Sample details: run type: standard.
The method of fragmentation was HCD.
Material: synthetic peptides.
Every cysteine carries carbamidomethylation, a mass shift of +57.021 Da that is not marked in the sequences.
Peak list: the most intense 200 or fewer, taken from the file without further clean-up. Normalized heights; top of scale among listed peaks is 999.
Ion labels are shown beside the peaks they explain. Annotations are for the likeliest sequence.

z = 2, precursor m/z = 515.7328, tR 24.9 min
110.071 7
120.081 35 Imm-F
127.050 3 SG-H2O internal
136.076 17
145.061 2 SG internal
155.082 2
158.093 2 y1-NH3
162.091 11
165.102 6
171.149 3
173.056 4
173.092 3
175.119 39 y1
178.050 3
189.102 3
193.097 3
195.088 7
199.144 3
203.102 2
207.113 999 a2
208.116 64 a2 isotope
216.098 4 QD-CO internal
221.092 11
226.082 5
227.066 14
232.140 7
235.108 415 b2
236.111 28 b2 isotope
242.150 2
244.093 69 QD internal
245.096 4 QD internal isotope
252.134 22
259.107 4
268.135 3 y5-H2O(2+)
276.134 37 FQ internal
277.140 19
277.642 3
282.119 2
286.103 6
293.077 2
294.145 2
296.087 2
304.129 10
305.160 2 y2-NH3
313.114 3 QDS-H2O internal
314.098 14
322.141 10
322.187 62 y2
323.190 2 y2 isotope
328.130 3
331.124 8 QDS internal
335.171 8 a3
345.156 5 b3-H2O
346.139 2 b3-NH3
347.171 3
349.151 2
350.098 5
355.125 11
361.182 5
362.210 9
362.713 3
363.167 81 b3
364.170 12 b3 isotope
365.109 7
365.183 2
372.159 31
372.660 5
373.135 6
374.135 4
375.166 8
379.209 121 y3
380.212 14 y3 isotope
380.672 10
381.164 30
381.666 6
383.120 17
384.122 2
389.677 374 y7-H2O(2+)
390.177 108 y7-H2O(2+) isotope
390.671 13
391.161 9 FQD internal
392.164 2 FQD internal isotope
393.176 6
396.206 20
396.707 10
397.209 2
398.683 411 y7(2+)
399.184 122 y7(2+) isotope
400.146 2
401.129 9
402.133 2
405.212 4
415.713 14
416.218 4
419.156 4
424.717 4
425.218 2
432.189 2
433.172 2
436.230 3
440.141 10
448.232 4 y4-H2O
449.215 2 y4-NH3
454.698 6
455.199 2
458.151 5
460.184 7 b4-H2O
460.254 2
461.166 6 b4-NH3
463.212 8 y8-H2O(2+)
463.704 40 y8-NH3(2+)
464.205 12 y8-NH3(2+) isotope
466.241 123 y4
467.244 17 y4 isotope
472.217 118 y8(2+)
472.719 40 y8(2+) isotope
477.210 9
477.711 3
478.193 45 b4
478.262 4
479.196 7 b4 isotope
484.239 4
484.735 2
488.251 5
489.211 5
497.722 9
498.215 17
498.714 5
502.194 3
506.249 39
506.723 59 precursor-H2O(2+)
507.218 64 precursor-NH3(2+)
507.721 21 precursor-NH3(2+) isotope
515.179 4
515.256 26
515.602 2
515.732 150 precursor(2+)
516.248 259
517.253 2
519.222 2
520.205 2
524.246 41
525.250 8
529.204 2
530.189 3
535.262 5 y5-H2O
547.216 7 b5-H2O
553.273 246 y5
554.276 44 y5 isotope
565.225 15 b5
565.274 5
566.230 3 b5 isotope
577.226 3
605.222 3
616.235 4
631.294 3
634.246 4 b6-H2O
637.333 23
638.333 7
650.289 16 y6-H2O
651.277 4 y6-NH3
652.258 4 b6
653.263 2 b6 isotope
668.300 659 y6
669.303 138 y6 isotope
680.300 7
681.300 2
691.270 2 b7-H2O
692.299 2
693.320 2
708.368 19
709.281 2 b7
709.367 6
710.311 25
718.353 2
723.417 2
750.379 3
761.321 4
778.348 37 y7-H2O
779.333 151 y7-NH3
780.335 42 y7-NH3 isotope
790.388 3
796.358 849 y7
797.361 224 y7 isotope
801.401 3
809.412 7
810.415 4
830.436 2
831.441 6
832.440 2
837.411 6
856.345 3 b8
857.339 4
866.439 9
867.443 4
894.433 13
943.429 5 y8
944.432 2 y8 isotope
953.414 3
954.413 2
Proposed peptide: SFQDSSGFR
Probability correct: 99%
Runners-up: none
Modifications: none
Molecular formula: C44H63N13O16
Calculated monoisotopic mass: 1029.4516 Da
Explained intensity: 84%
Order not fixed by the main ion series: none